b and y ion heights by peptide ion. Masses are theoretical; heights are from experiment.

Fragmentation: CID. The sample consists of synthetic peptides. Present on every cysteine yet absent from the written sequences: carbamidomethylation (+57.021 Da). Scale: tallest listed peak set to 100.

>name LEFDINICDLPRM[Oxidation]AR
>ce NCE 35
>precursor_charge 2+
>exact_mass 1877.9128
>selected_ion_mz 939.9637
|Mass|Intensity|ion|
|:-:|:-:|:-:|
|390.202|2|b3|
|393.191|2|y3|
|505.229|7|b4|
|549.293|1|y4|
|574.289|3|y9++|
|618.313|10|b5|
|631.311|3|y10++|
|646.345|7|y5|
|687.853|88|y11++|
|732.356|10|b6|
|745.366|4|y12++|
|759.429|100|y6|
|817.389|4|b13++|
|818.900|46|y13++|
|845.440|21|b7|
|874.456|8|y7|
|883.422|5|y14++|
|1005.471|5|b8|
|1034.487|2|y8|
|1120.498|53|b9|
|1147.571|2|y9|
|1233.582|5|b10|
|1261.614|1|y10|
|1330.635|1|b11|
|1374.698|1|y11|
|1486.736|4|b12|
|1489.725|1|y12|
|1633.771|1|b13|
|1636.793|1|y13|
|1704.808|4|b14|

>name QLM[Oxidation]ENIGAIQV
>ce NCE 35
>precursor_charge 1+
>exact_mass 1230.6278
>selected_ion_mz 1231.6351
|Mass|Intensity|ion|
|:-:|:-:|:-:|
|359.229|1|y3|
|389.185|1|b3|
|430.266|1|y4|
|487.287|2|y5|
|518.228|2|b4|
|600.372|8|y6|
|632.271|6|b5|
|714.414|5|y7|
|745.355|23|b6|
|802.376|5|b7|
|843.457|3|y8|
|873.413|27|b8|
|986.498|100|b9|
|990.492|6|y9|
|1103.577|1|y10|
|1114.556|46|b10|

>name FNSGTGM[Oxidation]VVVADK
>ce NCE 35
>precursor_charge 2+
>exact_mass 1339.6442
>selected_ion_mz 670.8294
|Mass|Intensity|ion|
|:-:|:-:|:-:|
|262.119|42|b2|
|262.140|42|y2|
|333.177|44|y3|
|349.151|9|b3|
|389.212|1|y7++|
|406.172|1|b4|
|432.245|48|y4|
|468.247|1|y9++|
|496.758|1|y10++|
|507.220|5|b5|
|531.314|56|y5|
|540.274|25|y11++|
|564.241|2|b6|
|597.295|14|y12++|
|630.382|26|y6|
|711.277|2|b7|
|777.417|8|y7|
|810.345|6|b8|
|834.439|51|y8|
|909.413|15|b9|
|935.487|23|y9|
|992.508|47|y10|
|1008.482|28|b10|
|1079.519|100|b11|
|1079.540|100|y11|
|1193.583|1|y12|
|1194.546|12|b12|

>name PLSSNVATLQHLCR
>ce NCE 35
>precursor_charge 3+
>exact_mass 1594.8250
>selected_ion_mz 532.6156
|Mass|Intensity|ion|
|:-:|:-:|:-:|
|168.078|1|y2++|
|175.119|2|y1|
|211.144|6|b2|
|293.150|2|y4++|
|298.176|2|b3|
|335.150|3|y2|
|357.179|1|y5++|
|385.208|3|b4|
|413.721|2|y6++|
|448.234|5|y3|
|464.245|5|y7++|
|499.251|9|b5|
|499.764|9|y8++|
|549.298|6|y9++|
|574.807|3|b11++|
|585.293|9|y4|
|598.320|3|b6|
|606.319|6|y10++|
|631.349|2|b12++|
|649.835|8|y11++|
|669.357|2|b7|
|693.351|100|y12++|
|711.364|1|b13++|
|713.351|7|y5|
|749.893|23|y13++|
|770.404|3|b8|
|826.435|2|y6|
|883.488|1|b9|
|927.483|3|y7|
|998.520|3|y8|
|1011.547|1|b10|
|1097.588|1|y9|
|1148.606|1|b11|
|1211.631|1|y10|